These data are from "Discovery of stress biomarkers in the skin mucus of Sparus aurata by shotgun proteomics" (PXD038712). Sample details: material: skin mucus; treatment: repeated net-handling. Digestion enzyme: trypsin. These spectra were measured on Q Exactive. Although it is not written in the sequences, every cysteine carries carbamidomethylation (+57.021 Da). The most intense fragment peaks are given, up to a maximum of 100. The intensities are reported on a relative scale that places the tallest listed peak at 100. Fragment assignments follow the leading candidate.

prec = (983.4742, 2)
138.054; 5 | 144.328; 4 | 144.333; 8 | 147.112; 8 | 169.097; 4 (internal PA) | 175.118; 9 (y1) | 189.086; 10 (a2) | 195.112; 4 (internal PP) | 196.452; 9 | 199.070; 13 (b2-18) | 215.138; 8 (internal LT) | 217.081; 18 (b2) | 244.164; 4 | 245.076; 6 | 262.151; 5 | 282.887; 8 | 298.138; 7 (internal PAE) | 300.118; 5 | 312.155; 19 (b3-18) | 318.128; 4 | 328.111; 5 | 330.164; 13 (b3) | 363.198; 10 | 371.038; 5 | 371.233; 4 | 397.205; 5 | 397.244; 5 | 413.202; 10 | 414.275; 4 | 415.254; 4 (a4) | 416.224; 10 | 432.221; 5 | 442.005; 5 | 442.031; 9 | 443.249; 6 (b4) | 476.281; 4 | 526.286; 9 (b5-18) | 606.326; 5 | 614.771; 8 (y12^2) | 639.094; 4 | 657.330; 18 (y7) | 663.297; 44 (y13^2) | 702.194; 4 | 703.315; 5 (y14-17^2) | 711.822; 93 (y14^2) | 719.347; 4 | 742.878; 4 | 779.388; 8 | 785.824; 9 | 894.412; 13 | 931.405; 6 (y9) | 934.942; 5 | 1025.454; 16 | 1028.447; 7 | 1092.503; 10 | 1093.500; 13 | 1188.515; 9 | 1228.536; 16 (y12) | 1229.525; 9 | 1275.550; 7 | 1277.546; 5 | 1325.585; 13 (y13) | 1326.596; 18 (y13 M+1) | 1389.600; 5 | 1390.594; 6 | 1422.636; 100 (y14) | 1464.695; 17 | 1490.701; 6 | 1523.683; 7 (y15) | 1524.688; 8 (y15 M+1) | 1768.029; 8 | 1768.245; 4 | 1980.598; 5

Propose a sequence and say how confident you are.
1) ESILTPPPAENCPPSGSGR - very strong, 99%

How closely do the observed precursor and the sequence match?
Calc. m/z 983.4704, error +3.9 ppm.

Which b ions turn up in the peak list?
b2, b3 and b4.